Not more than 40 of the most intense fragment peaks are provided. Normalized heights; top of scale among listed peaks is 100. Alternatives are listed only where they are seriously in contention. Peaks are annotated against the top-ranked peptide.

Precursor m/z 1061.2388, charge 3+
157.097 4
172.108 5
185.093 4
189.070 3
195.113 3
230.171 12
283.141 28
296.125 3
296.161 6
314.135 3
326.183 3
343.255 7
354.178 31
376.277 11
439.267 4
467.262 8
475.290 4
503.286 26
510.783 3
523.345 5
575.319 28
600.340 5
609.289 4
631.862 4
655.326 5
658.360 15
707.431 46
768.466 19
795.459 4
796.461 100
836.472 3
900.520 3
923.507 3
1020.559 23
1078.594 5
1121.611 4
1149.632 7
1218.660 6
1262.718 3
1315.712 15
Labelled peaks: SP-CO internal = 157.097, SP internal = 185.093, MG internal = 189.070, PP internal = 195.113, cleaved tag = 230.171, PGQ internal = 283.141, PSE-H2O internal = 296.125, PPT internal = 296.161, PSE internal = 314.135, b1 = 343.255, PGQA internal = 354.178, y1 = 376.277, PGQAL internal = 467.262, a2 = 475.290, b2 = 503.286, y7^2 = 510.783, y2 = 523.345, b3 = 600.340, PPTPSE internal = 609.289, y10^2 = 658.360, y4 = 707.431, a5 = 768.466, b5 = 796.461, y5 = 836.472, y6 = 923.507, y7 = 1020.559, b8 = 1078.594, y8 = 1121.611, b9 = 1149.632, y9 = 1218.660, b10 = 1262.718, y10 = 1315.712
Top candidate: (tmt)-LC(cam)PPVPGQALMGMVVSPPTPSEPSFK(tmt)
Posterior probability: 99%
Intensity explained: 88% | Bonds covered: 16 of 25 | Source protein: Alanine aminotransferase 1 (Gpt, Q8QZR5) | Protein positions: 348-373 | Species: Mus musculus

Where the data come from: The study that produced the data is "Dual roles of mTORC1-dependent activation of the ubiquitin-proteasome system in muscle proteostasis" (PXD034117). Taxonomy: Mus musculus. Conditions of this sample: material: skeletal muscle. Digest: trypsin. MS/MS acquired on Q Exactive HF.